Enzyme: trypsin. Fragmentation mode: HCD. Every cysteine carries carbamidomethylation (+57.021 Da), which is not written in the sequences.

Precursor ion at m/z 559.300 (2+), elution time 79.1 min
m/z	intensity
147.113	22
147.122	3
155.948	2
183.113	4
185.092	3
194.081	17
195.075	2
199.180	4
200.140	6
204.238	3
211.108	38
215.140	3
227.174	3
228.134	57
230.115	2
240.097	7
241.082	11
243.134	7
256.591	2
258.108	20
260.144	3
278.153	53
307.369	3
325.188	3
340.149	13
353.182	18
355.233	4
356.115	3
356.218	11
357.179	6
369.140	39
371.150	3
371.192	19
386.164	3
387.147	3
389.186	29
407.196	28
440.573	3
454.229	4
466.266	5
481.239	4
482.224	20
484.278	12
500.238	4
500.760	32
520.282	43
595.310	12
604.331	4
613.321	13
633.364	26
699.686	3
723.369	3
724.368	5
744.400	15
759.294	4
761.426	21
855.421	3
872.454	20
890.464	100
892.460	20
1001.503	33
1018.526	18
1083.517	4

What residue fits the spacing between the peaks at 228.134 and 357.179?
The spacing of 129.045 matches glutamate (E), whose residue mass is 129.043.

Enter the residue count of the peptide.
Number of residues: 9.

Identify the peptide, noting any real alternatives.
VQEQLLEMK [very strong]

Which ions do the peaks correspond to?
147.113 -> y1 +K, 278.153 -> y2 +M, 407.196 -> y3 +E, 520.282 -> y4 +L, 633.364 -> y5 +L, 761.426 -> y6 +Q, 890.464 -> y7 +E, 1018.526 -> y8 +Q, 228.134 -> b2 +VQ, 357.179 -> b3 +E, 260.144 -> y2-H2O, 389.186 -> y3-H2O, 744.400 -> y6-NH3, 872.454 -> y7-H2O, 1001.503 -> y8-NH3, 500.760 -> y8-H2O++, 211.108 -> b2-NH3, 340.149 -> b3-NH3, 200.140 -> a2, 199.180 -> int(LL-CO), 215.140 -> int(LE-CO), 227.174 -> int(LL), 230.115 -> int(QE-CO), 240.097 -> int(QE-H2O), 243.134 -> int(LE), 258.108 -> int(QE), 353.182 -> int(EQL-H2O), 355.233 -> int(QLL), 356.218 -> int(LLE), 371.192 -> int(EQL), 484.278 -> int(EQLL)

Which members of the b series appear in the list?
b2 and b3.